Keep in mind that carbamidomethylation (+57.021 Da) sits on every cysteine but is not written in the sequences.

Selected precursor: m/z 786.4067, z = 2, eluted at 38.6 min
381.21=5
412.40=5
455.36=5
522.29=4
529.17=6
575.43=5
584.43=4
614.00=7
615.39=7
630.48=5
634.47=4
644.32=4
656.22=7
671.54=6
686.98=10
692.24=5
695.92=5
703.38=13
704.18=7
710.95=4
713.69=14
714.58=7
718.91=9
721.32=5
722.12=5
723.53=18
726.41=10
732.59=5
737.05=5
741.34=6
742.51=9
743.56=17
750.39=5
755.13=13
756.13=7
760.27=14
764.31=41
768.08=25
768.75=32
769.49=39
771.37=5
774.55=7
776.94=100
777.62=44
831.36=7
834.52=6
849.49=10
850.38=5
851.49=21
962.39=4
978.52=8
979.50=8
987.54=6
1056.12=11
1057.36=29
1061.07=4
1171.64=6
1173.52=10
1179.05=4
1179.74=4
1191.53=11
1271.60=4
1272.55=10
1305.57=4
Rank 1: YTGASLQGATQLNNK[+6.0201], moderate, 80%
Observed mass: 1570.799 Da
Peak identities: {"y3": 381.21, "b6-H2O": 575.43, "b7-H2O": 703.38, "b7": 721.32, "y6": 723.53, "a8": 750.39, "b8-H2O": 760.27, "prec-H2O²⁺": 776.94, "b9-H2O": 831.36, "y8-NH3": 834.52, "b9": 849.49, "b9 iso1": 850.38, "y8": 851.49, "y9": 979.50, "b12-H2O": 1173.52, "y11": 1179.74, "b12": 1191.53, "b13": 1305.57}

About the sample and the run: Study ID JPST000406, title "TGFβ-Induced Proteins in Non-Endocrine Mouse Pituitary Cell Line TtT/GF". Biological source: Mus musculus. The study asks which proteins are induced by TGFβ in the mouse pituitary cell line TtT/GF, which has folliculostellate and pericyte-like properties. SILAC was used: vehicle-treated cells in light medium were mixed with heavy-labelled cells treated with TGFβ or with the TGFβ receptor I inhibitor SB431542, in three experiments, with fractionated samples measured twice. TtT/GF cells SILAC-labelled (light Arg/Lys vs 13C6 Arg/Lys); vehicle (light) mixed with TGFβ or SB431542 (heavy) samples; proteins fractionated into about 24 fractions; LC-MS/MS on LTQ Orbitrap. Sample conditions: strain: TtT/GF; material: cultured cells; silac mix: vehicle (light) and TGFβ (heavy); fraction: fraction 20. The proteins underwent trypsin digestion. Data acquired on LTQ Orbitrap. MS2 resolution: low (0.5 m/z tolerance).